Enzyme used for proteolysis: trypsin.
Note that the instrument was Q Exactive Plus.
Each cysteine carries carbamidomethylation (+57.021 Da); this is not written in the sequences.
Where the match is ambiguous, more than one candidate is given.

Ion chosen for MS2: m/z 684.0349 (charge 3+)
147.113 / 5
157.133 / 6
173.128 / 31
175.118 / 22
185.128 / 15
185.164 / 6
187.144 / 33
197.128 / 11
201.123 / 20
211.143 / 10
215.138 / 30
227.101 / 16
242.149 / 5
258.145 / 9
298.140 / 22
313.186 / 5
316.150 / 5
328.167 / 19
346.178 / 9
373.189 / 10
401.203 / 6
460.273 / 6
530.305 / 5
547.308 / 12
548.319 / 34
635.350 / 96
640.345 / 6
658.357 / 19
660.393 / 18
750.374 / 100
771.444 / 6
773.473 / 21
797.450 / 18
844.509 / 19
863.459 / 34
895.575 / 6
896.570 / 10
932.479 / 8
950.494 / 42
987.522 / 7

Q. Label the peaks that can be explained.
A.
y6: 750.374
y5: 635.350
y8: 950.494
y4: 548.319
y7: 863.459
a2: 187.144
LS-CO internal: 173.128
b2: 215.138
y1: 175.118
DLS-H2O internal: 298.140
LS internal: 201.123
b3-H2O: 328.167
b6: 658.357
AL internal: 185.128
b2-H2O: 197.128
PI internal: 211.143
MLQ internal: 373.189
b3: 346.178
y8-H2O: 932.479
b9: 987.522
ALTD internal: 401.203
b6-H2O: 640.345
AL-CO internal: 157.133
b7: 771.444
LQA internal: 313.186
y4-H2O: 530.305
DLS internal: 316.150
LQ internal: 242.149

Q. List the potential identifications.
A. LTMLQALTDLSIDSPIYR
Reliability: 0.99
Probably mixed in: TLVNAGQLPEALALLSALEK (3+), giving y1 147.113, y4 460.273, y5 547.308, y6 660.393, y7 773.473, b8 797.450, y8 844.509